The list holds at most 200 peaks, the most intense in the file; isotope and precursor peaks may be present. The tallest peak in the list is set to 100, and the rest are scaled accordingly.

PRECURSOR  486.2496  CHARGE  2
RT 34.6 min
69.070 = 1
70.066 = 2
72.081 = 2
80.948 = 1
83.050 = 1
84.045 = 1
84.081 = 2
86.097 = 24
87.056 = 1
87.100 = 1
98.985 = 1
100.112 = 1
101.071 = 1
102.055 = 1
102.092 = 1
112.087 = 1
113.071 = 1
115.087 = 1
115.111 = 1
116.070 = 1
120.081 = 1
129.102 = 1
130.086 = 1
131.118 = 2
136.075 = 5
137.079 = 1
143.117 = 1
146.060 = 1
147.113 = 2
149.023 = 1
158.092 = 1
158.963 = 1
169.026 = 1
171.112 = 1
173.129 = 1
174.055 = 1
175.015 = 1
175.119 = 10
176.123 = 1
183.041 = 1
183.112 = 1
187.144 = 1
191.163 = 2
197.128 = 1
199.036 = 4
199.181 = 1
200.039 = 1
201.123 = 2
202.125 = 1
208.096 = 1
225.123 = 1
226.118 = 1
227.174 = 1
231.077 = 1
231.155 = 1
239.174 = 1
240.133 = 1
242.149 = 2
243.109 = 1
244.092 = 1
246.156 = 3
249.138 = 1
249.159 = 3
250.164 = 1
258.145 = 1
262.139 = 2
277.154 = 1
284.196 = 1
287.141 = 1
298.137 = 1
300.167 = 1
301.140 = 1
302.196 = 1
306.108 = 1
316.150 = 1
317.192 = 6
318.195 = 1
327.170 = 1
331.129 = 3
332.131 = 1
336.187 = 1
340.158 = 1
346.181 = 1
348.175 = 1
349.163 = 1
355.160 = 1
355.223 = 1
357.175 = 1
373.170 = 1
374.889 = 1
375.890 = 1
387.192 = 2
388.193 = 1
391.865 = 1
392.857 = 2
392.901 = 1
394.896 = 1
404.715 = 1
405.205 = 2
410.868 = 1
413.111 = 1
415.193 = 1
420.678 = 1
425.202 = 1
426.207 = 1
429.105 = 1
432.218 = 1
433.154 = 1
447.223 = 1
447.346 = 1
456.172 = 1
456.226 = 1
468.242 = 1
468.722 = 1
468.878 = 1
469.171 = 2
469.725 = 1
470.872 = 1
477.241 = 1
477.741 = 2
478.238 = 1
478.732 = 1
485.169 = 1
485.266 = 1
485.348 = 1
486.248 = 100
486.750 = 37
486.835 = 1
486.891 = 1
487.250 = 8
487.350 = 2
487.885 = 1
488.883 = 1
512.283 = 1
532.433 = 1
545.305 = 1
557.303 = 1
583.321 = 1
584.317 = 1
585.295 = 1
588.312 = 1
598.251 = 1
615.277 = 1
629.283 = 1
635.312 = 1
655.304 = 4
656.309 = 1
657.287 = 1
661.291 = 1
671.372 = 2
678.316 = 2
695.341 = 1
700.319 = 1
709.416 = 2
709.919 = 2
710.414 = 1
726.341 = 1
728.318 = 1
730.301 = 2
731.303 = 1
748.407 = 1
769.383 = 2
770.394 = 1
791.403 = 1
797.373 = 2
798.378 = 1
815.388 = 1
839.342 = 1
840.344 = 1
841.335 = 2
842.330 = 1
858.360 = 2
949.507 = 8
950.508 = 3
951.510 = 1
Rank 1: unassigned

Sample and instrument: The sample analysed here came from Homo sapiens. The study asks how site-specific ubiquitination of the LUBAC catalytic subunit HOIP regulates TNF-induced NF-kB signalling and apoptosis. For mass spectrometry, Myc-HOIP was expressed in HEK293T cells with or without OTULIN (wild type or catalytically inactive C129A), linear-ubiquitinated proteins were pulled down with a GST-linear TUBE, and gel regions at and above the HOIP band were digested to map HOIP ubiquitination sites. Conditions of this sample: strain: HEK293T; material: cells; extract: GST-linear TUBE pulldown, in-gel tryptic digest. Digestion enzyme: trypsin. Instrument: Q Exactive; fragmentation: HCD.